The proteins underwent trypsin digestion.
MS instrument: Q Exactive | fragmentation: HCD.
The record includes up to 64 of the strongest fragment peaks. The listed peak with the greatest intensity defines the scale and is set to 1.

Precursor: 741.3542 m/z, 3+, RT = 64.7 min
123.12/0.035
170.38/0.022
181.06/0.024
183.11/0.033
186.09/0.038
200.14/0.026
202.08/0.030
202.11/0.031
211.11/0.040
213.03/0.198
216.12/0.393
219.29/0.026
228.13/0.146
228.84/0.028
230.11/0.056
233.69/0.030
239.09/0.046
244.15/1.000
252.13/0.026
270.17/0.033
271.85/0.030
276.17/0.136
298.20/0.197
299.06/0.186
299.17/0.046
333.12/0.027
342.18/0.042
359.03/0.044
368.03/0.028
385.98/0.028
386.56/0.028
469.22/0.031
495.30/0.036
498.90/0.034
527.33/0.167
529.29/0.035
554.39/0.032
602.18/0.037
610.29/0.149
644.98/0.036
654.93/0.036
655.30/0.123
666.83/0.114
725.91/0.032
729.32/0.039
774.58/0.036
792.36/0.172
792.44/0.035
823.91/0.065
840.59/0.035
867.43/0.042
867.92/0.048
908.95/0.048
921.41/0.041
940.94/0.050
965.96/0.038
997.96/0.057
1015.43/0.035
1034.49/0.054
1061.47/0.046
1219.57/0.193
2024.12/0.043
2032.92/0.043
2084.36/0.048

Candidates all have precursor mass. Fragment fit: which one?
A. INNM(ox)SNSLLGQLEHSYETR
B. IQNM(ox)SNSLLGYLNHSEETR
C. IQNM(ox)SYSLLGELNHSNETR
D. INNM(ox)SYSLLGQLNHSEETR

INNM(ox)SNSLLGQLEHSYETR, candidate A.

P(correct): 99%
Labelled peaks:
- y(2)+, 276.17
- y(5)+, 655.30
- y(6)+, 792.36
- y(7)+, 921.41
- y(8)+, 1034.49
- y(10)+, 1219.57
- y(10)++, 610.29
- y(11)++, 666.83
- y(14)++, 823.91
- y(15)++, 867.43
- y(16)++, 940.94
- y(17)++, 997.96
- b(2)+, 228.13
- b(3)+, 342.18
- y(16)-CH4SO++, 908.95
- y(17)-CH4SO++, 965.96
- b(2)-NH3+, 211.11
- a(2)+, 200.14
- int. LGQ, 299.17
- y(15)++ 13C, 867.92